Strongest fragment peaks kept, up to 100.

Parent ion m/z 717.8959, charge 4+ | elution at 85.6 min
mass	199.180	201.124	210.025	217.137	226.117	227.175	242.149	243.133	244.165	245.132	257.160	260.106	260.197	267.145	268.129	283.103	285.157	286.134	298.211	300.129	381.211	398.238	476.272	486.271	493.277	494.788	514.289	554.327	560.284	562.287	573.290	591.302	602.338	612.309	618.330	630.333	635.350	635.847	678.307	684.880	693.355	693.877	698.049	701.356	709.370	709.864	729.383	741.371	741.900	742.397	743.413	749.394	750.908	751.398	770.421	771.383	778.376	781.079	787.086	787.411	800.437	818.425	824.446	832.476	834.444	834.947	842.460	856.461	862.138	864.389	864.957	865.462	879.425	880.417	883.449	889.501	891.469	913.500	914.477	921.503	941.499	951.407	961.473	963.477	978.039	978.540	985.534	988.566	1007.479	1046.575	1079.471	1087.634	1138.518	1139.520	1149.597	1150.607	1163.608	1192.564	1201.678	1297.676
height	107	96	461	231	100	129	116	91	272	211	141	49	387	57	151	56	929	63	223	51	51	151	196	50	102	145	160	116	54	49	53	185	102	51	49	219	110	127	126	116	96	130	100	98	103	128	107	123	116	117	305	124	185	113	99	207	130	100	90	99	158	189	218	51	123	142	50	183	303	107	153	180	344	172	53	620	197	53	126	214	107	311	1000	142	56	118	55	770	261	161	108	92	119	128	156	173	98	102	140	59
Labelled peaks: y(2) +IK at 260.197; y(4) +SE at 476.272; y(5) +D at 591.302; y(7) +LK at 832.476; y(8) +G at 889.501; y(9) +V at 988.566; y(9)++ at 494.788; y(10) +V at 1087.634; y(11) +N at 1201.678; y(13)++ +GQ at 693.877; y(14)++ +N at 750.908; y(15)++ +V at 800.437; y(16)++ +E at 864.957; y(17)++ +I at 921.503; y(18)++ +L at 978.039; y(19)++ +H at 1046.575; y(19)+++ at 698.049; y(22)+++ +IEH at 824.446; y(23)+++ +L at 862.138; b(3) +NGL at 285.157; b(4) +L at 398.238; b(8) at 914.477; b(9)++ +L at 514.289; b(11)++ +IE at 635.350; b(12)++ +V at 684.880; b(13)++ +N at 741.900; b(14)++ +G at 770.421; b(15)++ +Q at 834.444; b(16)++ +N at 891.469; y(5)-H2O at 573.290; y(9)-NH3++ at 486.271; y(14)-NH3++ at 742.397; b(3)-H2O at 267.145; b(3)-NH3 at 268.129; b(4)-NH3 at 381.211; a(3) at 257.160; LL-CO internal at 199.180; LL internal at 227.175; IE internal at 243.133; NGQ internal at 300.129; LIEH internal at 493.277; b(11)++ M+1 at 635.847; b(15)++ M+1 at 834.947; y(16)++ M+1 at 865.462; y(18)++ M+1 at 978.540
Sequence: NGLLIEHHLIEVNGQNVVGLKDSEIK
Chance of being right: 0.99
Mods: none; Theoretical neutral mass: 2867.5505 Da; Species: Nematostella vectensis; Residues whose order the peaks leave open: N1-L3, I5-H7, L20-K21, S23-E24, I25-K26

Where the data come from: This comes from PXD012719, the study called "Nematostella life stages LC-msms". Source species: Nematostella vectensis. The enzyme used for digestion was trypsin. The peptide ions were fragmented by HCD; the mass spectrometer was Q Exactive.